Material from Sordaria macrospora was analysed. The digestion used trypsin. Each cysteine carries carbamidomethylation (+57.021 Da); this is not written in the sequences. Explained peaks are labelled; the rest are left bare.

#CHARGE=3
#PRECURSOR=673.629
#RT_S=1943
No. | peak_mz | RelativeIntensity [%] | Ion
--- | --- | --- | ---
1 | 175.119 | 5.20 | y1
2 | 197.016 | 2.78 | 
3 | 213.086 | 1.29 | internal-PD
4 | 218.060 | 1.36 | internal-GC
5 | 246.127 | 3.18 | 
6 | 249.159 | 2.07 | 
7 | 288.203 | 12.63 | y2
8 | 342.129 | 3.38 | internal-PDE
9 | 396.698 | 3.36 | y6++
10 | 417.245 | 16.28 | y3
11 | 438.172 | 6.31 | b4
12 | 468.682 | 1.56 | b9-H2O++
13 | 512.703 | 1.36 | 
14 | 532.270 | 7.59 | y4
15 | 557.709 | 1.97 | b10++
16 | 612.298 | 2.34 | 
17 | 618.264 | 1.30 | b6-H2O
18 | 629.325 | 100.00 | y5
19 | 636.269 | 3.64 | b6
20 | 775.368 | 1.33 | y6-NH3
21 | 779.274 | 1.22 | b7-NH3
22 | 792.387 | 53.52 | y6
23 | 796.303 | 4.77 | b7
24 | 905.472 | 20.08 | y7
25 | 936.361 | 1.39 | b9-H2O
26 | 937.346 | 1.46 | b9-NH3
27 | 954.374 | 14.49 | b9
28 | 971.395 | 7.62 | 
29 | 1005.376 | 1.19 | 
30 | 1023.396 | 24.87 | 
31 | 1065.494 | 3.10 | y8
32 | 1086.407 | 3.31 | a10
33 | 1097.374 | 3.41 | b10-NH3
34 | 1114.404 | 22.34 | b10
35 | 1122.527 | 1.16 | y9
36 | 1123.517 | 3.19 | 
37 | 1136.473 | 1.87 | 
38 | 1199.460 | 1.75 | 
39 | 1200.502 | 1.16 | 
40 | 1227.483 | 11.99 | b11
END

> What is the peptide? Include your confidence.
{"NGEHPTCTGCIYPDEIR": "near certain"}

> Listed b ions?
b4, b6, b7, b9, b10 and b11.